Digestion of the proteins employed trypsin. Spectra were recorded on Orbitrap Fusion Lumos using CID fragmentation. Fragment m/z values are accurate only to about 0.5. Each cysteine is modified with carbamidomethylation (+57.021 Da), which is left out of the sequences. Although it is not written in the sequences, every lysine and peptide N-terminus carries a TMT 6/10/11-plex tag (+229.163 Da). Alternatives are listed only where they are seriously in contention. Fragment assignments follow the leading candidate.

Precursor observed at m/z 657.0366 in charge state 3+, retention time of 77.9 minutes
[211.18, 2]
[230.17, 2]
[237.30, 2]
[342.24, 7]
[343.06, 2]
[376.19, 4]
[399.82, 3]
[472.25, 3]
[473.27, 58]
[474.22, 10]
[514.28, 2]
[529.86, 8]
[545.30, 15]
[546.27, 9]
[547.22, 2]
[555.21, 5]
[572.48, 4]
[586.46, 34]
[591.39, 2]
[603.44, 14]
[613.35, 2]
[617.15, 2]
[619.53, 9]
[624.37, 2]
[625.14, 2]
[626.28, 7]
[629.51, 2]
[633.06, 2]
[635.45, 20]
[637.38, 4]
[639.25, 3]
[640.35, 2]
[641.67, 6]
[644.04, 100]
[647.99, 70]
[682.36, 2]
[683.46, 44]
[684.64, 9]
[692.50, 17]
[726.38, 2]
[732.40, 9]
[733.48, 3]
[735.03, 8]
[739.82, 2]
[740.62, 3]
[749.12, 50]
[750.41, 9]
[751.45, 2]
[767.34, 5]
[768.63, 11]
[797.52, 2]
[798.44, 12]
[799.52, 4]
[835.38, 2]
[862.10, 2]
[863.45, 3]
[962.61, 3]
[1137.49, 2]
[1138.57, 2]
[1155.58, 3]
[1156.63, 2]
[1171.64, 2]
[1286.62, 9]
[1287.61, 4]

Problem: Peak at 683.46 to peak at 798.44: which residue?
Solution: The interval measures 114.98 and matches aspartate (D), residue mass 115.03.

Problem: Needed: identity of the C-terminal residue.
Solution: Residue: lysine (K).

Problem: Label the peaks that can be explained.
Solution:
| m/z | ion |
|---|---|
| 376.19 | y1 |
| 473.27 | y2 |
| 683.46 | y4 |
| 342.24 | y4++ |
| 798.44 | y5 |
| 399.82 | y5++ |
| 619.53 | y9++ |
| 514.28 | b2 |
| 732.40 | b4 |
| 529.86 | b7++ |
| 1171.64 | b8 |
| 1286.62 | b9 |
| 644.04 | b9++ |
| 692.50 | b10++ |
| 749.12 | b11++ |
| 586.46 | y3 or b8++ |
| 474.22 | y2 isotope |
| 684.64 | y4 isotope |
| 733.48 | b4 isotope |
| 799.52 | y5 isotope |
| 1287.61 | b9 isotope |

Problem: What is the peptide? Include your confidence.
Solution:
1. HFFAPDNLDPIPK, 99%

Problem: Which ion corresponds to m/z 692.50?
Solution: The peak at m/z 692.50 is b10++: the first 10 residues (HFFAPDNLDP), charge 2+.

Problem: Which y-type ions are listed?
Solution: y1, y2, y4, y5 and y9.

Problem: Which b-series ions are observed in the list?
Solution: b2, b4, b7, b8, b9, b10 and b11.

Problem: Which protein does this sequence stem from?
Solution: Inter-alpha-trypsin inhibitor heavy chain H2 (ITIH2, P19823), residues 297 to 309.